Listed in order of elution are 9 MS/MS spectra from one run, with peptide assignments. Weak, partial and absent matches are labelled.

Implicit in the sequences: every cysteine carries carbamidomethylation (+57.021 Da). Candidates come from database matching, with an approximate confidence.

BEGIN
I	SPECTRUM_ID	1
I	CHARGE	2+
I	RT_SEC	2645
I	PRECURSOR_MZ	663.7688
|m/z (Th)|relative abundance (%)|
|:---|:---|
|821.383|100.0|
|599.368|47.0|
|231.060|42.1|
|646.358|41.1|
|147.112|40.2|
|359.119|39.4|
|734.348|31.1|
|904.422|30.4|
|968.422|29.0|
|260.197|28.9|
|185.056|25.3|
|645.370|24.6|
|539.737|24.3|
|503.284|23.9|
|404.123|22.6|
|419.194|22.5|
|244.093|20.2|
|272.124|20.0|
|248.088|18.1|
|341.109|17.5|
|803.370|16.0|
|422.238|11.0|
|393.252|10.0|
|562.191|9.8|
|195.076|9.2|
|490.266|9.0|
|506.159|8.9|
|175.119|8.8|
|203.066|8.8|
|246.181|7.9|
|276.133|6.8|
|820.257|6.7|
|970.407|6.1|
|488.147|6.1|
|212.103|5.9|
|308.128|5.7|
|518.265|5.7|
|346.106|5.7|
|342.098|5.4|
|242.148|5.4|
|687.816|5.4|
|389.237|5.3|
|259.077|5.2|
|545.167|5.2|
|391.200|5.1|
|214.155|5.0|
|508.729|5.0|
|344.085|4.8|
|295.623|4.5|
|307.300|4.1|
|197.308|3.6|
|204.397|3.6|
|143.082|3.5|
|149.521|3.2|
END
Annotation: [(147.112, "y1 +K"), (260.197, "y2 +I"), (389.237, "y3 +E"), (503.284, "y4 +N"), (734.348, "y6 +AC"), (821.383, "y7 +S"), (968.422, "y8 +M(ox)"), (231.060, "b2 +DD"), (359.119, "b3 +Q"), (506.159, "b4 +M(ox)"), (803.370, "y7-H2O"), (904.422, "y8-CH4SO"), (539.737, "y9-H2O++"), (341.109, "b3-H2O"), (342.098, "b3-NH3"), (488.147, "b4-H2O"), (203.066, "a2"), (244.093, "DQ internal"), (404.123, "CNE internal")]
ID: DDQM(ox)SACNEIK (confident, 99%)
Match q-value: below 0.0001
Protein's organism: Bdellovibrio bacteriovorus
Neutral mass: 1325.523 Da

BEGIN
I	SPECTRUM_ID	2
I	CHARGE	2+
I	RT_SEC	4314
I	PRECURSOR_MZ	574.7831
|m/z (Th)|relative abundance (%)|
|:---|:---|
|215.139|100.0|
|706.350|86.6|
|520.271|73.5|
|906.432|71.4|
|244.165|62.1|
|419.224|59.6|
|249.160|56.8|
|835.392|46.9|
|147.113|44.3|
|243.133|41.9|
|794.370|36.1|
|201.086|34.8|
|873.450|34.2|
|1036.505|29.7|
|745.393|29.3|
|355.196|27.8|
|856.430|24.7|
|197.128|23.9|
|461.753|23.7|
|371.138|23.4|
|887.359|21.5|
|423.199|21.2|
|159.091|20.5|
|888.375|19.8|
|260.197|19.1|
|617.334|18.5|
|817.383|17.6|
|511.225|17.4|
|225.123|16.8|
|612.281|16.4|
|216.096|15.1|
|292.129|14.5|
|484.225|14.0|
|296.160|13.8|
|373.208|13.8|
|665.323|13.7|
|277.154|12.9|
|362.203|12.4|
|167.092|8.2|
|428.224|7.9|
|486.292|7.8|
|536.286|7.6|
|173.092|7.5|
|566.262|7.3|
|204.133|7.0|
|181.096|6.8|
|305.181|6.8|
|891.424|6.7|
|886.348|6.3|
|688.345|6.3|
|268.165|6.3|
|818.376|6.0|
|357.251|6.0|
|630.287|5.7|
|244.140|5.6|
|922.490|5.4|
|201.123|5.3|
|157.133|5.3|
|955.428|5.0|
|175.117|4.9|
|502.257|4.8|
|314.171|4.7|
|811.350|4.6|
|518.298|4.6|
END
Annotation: [(147.113, "y1 +K"), (204.133, "y2 +G"), (305.181, "y3 +T"), (362.203, "y4 +G"), (419.224, "y5 +G"), (520.271, "y6 +T"), (706.350, "y7 +W"), (835.392, "y8 +E"), (906.432, "y9 +A"), (243.133, "b2 +EL"), (314.171, "b3 +A"), (502.257, "y6-H2O"), (688.345, "y7-H2O"), (817.383, "y8-H2O"), (225.123, "b2-H2O"), (296.160, "b3-H2O"), (215.139, "a2"), (566.262, "precursor-NH3++"), (173.092, "AE-CO internal"), (201.086, "AE internal"), (216.096, "TGG internal"), (159.091, "Imm-W")]
ID: ELAEWTGGTGK (confident, 99%)
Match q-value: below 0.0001
Protein's organism: Bdellovibrio bacteriovorus
Neutral mass: 1147.552 Da
Likely also present: IYQQMLEPK [z=2] - y2 244.165, b2 277.154, y3 373.208, y4 486.292, y5 617.334, y6 745.393, y7 873.450, y8 1036.505

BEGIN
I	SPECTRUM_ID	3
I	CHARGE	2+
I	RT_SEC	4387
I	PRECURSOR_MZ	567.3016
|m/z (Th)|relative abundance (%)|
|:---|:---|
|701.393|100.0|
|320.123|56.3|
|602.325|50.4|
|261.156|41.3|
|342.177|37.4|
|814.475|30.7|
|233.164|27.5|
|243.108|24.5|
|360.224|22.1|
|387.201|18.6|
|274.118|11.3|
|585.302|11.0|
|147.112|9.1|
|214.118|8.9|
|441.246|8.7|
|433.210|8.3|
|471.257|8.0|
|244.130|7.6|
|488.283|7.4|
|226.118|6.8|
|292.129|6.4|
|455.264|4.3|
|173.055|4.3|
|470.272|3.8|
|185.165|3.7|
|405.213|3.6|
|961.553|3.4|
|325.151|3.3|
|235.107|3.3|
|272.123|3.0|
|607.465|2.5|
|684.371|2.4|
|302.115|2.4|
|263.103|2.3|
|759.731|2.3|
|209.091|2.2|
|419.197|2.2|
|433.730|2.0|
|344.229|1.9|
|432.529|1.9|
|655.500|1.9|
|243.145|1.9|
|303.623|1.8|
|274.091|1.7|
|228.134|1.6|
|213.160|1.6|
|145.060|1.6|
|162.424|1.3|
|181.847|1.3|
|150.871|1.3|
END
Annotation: [(147.112, "y1 +K"), (261.156, "y2 +N"), (360.224, "y3 +V"), (488.283, "y4 +Q"), (602.325, "y5 +N"), (701.393, "y6 +V"), (814.475, "y7 +I"), (961.553, "y8 +F"), (173.055, "b2 +GD"), (320.123, "b3 +F"), (433.210, "b4 +I"), (243.145, "y2-H2O"), (244.130, "y2-NH3"), (470.272, "y4-H2O"), (471.257, "y4-NH3"), (585.302, "y5-NH3"), (684.371, "y6-NH3"), (302.115, "b3-H2O"), (145.060, "a2"), (292.129, "a3"), (405.213, "a4"), (185.165, "IV-CO internal"), (213.160, "IV internal"), (214.118, "VN internal"), (228.134, "QV internal"), (235.107, "DF-CO internal"), (243.108, "NQ internal"), (263.103, "DF internal"), (342.177, "VNQ internal"), (441.246, "VNQV internal"), (455.264, "IVNQ internal")]
ID: GDFIVNQVNK (confident, 99%)
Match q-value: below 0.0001
Protein's organism: Bdellovibrio bacteriovorus
Neutral mass: 1132.589 Da

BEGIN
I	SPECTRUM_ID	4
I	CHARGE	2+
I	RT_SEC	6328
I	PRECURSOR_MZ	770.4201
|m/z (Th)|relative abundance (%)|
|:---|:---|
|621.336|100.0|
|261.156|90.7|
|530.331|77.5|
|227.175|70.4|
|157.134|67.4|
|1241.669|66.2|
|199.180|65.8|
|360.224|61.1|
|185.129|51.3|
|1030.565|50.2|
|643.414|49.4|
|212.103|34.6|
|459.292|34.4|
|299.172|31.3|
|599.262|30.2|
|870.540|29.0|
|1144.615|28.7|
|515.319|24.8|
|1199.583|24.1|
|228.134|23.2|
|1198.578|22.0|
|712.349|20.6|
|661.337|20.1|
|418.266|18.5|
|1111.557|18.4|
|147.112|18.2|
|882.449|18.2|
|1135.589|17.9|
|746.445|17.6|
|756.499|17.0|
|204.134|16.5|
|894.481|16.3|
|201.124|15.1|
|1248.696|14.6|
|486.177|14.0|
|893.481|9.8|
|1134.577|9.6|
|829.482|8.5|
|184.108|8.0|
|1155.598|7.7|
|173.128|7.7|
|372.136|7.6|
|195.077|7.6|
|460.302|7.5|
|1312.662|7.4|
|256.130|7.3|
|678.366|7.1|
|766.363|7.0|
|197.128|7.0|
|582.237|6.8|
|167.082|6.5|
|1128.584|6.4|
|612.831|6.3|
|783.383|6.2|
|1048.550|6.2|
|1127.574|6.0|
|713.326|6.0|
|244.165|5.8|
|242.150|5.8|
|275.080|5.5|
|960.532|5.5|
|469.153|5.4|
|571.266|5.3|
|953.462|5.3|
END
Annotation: [(147.112, "y1 +K"), (204.134, "y2 +G"), (261.156, "y3 +G"), (360.224, "y4 +V"), (459.292, "y5 +V"), (530.331, "y6 +A"), (643.414, "y7 +I"), (756.499, "y8 +L"), (870.540, "y9 +N"), (1030.565, "y10 +C"), (1144.615, "y11 +N"), (1241.669, "y12 +P"), (621.336, "y12++"), (678.366, "y13++ +N"), (185.129, "b2 +AI"), (299.172, "b3 +N"), (612.831, "y12-NH3++"), (157.134, "a2"), (184.108, "NP-CO internal"), (199.180, "LI-CO internal"), (212.103, "NP internal"), (227.175, "LI internal"), (228.134, "IN internal"), (275.080, "NC internal"), (372.136, "PNC internal"), (486.177, "NPNC internal"), (599.262, "PNCNL internal"), (712.349, "PNCNLI internal")]
ID: AINPNCNLIAVVGGK (confident, 99%)
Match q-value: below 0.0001
Neutral mass: 1538.826 Da

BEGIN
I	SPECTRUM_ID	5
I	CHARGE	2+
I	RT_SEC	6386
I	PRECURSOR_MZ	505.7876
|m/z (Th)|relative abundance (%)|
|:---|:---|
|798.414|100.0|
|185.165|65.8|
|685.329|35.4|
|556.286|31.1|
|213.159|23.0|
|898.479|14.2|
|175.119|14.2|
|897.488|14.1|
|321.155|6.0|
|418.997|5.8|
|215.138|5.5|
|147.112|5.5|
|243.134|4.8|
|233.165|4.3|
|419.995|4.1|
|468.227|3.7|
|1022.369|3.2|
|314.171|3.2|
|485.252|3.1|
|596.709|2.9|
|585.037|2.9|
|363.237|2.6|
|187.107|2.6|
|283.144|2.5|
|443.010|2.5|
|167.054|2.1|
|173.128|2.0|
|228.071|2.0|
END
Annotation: [(175.119, "y1 +R"), (485.252, "y3 +FY"), (556.286, "y4 +A"), (685.329, "y5 +E"), (798.414, "y6 +L"), (897.488, "y7 +V"), (213.159, "b2 +IV"), (321.155, "y2-NH3"), (468.227, "y3-NH3"), (185.165, "a2"), (215.138, "LE-CO internal"), (243.134, "LE internal"), (314.171, "LEA internal")]
ID: IVLEAFYR (likely, 70%); IVIEAFYR (unlikely, 25%)
Leucine and isoleucine cannot be told apart here.
Neutral mass: 1009.561 Da

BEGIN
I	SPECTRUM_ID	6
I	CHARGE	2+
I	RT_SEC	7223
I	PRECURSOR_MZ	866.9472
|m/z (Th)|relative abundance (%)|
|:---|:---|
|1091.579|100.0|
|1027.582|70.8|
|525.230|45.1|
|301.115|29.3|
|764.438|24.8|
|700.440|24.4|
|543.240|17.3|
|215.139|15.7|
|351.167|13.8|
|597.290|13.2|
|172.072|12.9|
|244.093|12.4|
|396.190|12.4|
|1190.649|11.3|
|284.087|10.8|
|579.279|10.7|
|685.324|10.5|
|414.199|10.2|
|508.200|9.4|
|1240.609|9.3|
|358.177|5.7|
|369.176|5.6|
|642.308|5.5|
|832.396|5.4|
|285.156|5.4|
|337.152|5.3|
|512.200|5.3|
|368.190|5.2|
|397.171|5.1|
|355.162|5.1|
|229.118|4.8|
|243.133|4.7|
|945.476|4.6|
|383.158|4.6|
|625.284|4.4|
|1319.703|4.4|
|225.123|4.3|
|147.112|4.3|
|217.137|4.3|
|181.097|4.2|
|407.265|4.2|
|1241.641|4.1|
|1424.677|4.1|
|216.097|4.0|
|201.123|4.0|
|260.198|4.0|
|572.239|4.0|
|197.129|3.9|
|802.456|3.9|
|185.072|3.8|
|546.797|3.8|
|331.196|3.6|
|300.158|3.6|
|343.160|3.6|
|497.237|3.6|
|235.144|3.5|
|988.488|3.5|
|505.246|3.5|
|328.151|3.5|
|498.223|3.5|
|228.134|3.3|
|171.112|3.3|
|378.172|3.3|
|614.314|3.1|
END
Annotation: [(147.112, "y1 +K"), (260.198, "y2 +L"), (407.265, "y3 +F"), (764.438, "y6 +PM(ox)I"), (1091.579, "y9 +PTE"), (1190.649, "y10 +V"), (1319.703, "y11 +E"), (243.133, "b2 +EL"), (300.158, "b3 +G"), (414.199, "b4 +N"), (543.240, "b5 +E"), (642.308, "b6 +V"), (700.440, "y6-CH4SO"), (1027.582, "y9-CH4SO"), (225.123, "b2-H2O"), (396.190, "b4-H2O"), (397.171, "b4-NH3"), (525.230, "b5-H2O"), (625.284, "b6-NH3"), (215.139, "a2"), (614.314, "a6"), (171.112, "LG internal"), (172.072, "GN internal"), (197.129, "VP internal"), (201.123, "EV-CO internal"), (216.097, "NE-CO internal"), (229.118, "EV internal"), (244.093, "NE internal"), (285.156, "LGN internal"), (301.115, "GNE internal"), (328.151, "PTE internal"), (343.160, "NEV internal"), (358.177, "PM(ox)I internal"), (505.246, "PM(ox)IF internal"), (572.239, "PTEPM(ox) internal"), (685.324, "PTEPM(ox)I internal")]
ID: ELGNEVPTEPM(ox)IFLK (confident, 99%)
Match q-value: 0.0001
Protein's organism: Bdellovibrio bacteriovorus
Neutral mass: 1731.880 Da

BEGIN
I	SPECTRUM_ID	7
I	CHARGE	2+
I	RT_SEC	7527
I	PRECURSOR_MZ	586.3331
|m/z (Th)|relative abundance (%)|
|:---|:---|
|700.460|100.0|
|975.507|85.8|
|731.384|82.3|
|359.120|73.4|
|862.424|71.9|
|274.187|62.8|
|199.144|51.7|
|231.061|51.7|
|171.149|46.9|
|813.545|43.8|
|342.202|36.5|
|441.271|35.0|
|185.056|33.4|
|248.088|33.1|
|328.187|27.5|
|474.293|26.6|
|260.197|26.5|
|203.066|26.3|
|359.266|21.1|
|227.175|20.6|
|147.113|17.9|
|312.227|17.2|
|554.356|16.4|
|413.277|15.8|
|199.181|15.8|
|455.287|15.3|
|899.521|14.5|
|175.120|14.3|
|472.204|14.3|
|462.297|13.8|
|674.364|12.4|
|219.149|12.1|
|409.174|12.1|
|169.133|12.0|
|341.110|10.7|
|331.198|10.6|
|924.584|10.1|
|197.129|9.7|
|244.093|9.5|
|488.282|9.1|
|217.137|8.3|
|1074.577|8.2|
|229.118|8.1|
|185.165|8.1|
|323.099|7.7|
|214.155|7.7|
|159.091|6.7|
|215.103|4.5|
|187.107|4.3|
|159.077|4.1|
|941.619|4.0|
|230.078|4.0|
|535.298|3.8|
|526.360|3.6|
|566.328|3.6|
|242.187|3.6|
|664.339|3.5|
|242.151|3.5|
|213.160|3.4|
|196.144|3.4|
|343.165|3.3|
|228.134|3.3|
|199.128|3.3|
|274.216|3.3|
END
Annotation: [(147.113, "y1 +K"), (260.197, "y2 +I"), (359.266, "y3 +V"), (474.293, "y4 +D"), (700.460, "y6 +II"), (813.545, "y7 +I"), (231.061, "b2 +DD"), (359.120, "b3 +Q"), (472.204, "b4 +I"), (242.187, "y2-H2O"), (924.584, "y8-NH3"), (462.297, "y8-H2O++"), (341.110, "b3-H2O"), (203.066, "a2"), (328.187, "IDV internal"), (342.202, "IID internal"), (441.271, "IIDV internal"), (455.287, "IIID internal")]
ID: DDQIIIDVIK (confident, 99%)
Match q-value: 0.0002
Protein's organism: Bdellovibrio bacteriovorus
Neutral mass: 1170.652 Da

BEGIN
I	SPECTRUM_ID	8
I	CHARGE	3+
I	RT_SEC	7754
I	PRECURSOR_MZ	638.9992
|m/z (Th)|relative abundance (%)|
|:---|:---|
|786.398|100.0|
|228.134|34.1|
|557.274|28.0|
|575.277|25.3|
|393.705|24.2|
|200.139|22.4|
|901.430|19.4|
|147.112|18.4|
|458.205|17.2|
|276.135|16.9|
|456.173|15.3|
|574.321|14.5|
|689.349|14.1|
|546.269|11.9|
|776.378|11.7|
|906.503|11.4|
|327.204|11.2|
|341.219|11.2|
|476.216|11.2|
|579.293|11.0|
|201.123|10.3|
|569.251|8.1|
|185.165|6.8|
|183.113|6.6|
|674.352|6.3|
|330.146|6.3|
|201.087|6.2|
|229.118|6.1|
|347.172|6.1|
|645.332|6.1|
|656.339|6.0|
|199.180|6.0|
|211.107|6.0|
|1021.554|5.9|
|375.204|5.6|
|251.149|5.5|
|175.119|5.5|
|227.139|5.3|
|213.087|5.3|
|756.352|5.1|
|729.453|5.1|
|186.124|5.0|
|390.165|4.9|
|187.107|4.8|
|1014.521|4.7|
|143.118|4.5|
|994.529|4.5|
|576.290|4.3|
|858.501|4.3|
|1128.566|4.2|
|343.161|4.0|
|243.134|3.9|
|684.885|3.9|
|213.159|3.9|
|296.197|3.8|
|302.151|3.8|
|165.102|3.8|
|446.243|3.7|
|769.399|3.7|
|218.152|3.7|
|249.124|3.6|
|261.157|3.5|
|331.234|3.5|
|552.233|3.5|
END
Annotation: [(147.112, "y1 +K"), (218.152, "y2 +A"), (331.234, "y3 +L"), (574.321, "y5 +NE"), (689.349, "y6 +D"), (786.398, "y7 +P"), (393.705, "y7++"), (901.430, "y8 +D"), (1014.521, "y9 +L"), (1128.566, "y10 +N"), (201.087, "b2 +EA"), (476.216, "b4 +FQ"), (575.277, "b5 +V"), (674.352, "b6 +V"), (200.139, "y2-H2O"), (201.123, "y2-NH3"), (330.146, "b3-H2O"), (458.205, "b4-H2O"), (557.274, "b5-H2O"), (656.339, "b6-H2O"), (185.165, "VL-CO internal"), (213.087, "DP internal"), (213.159, "VL internal"), (228.134, "QV internal"), (229.118, "LD internal"), (243.134, "EL internal"), (276.135, "FQ internal"), (327.204, "QVV internal"), (341.219, "LNL internal"), (343.161, "NLD internal"), (347.172, "AFQ internal"), (375.204, "FQV internal"), (446.243, "AFQV internal"), (456.173, "PDNE internal")]
ID: EAFQVVLNLDPDNELAK (confident, 99%)
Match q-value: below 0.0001
Neutral mass: 1913.976 Da

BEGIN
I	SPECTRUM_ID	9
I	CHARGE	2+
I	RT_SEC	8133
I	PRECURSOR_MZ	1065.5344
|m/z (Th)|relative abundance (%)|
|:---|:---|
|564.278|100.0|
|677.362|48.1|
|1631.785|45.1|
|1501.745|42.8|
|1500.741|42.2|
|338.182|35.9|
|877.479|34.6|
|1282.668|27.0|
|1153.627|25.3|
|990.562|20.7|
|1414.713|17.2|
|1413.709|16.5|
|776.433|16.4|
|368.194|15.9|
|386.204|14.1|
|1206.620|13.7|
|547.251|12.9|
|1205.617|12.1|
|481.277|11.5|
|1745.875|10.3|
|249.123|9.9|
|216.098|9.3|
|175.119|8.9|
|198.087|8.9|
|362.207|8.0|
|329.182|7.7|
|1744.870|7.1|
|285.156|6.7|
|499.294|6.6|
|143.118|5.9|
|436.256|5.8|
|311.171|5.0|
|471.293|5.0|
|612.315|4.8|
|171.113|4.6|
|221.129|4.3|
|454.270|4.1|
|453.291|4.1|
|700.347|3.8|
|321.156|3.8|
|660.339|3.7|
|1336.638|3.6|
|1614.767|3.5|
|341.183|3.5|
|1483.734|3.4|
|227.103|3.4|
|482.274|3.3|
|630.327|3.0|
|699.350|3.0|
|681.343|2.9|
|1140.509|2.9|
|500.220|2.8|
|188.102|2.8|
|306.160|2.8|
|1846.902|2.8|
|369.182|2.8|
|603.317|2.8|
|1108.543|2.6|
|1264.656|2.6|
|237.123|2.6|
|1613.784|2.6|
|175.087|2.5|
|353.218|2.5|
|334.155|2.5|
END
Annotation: [(175.119, "y1 +R"), (338.182, "y2 +Y"), (564.278, "y4 +PE"), (677.362, "y5 +I"), (776.433, "y6 +V"), (877.479, "y7 +T"), (990.562, "y8 +L"), (1153.627, "y9 +Y"), (1282.668, "y10 +E"), (1413.709, "y11 +M"), (1500.741, "y12 +S"), (1631.785, "y13 +M"), (1744.870, "y14 +L"), (171.113, "b2 +GI"), (285.156, "b3 +N"), (386.204, "b4 +T"), (630.327, "b6 +LM"), (1140.509, "b10"), (321.156, "y2-NH3"), (547.251, "y4-NH3"), (660.339, "y5-NH3"), (1264.656, "y10-H2O"), (1613.784, "y13-H2O"), (1614.767, "y13-NH3"), (368.194, "b4-H2O"), (481.277, "b5-H2O"), (612.315, "b6-H2O"), (699.350, "b7-H2O"), (1336.638, "b12-H2O"), (143.118, "a2"), (188.102, "NT-CO internal"), (198.087, "NT-H2O internal"), (216.098, "NT internal"), (227.103, "PE internal"), (311.171, "INT-H2O internal"), (329.182, "INT internal"), (1414.713, "y11 isotope"), (1501.745, "y12 isotope"), (1745.875, "y14 isotope")]
ID: GINTLMSMEYLTVIPEYR (confident, 99%)
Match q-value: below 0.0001
Protein's organism: Bdellovibrio bacteriovorus
Neutral mass: 2129.054 Da

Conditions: Sample conditions: organism: Bdellovibrio bacteriovorus; material: cells; extract: whole cell extract; method: Q Exactive, HCD, 120 min gradient. Proteins were proteolysed with trypsin. Fragmented by HCD.